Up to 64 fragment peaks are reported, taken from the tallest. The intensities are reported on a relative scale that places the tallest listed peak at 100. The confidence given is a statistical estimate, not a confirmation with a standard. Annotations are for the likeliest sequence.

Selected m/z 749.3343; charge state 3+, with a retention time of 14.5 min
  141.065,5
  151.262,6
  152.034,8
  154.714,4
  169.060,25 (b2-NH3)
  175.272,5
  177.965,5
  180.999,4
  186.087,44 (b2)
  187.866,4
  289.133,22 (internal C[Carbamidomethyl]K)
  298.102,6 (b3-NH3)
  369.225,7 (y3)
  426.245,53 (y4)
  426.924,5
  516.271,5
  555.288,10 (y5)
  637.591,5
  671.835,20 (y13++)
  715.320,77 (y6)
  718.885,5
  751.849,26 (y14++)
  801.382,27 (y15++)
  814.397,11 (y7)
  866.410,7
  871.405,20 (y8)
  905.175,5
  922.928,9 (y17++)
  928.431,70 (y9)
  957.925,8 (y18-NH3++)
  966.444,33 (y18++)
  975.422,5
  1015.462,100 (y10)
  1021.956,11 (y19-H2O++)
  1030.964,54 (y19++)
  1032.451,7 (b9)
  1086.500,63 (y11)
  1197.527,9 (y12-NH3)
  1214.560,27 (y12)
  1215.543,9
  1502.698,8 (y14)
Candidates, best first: {"GQESNEVC[Carbamidomethyl]KQASGGVC[Carbamidomethyl]EGPPR": 0.99}
Mods: carbamidomethylation on C8 and carbamidomethylation on C16
Elemental formula: C88H144N30O35S2
Error: -1.8 ppm
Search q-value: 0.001
Protein's organism: Mus musculus
Residues the ladder does not order: G1-Q2, N5-E6, P19-R21

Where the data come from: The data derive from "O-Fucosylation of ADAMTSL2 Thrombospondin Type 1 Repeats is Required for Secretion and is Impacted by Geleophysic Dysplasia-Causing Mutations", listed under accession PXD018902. The sample derives from Mus musculus. Sample conditions: strain: HEK293T (expression host); material: purified recombinant ADAMTSL2-Myc-6xHis protein. Enzyme used for proteolysis: trypsin. The fragmentation method was HCD, and the measurements were made on Q Exactive.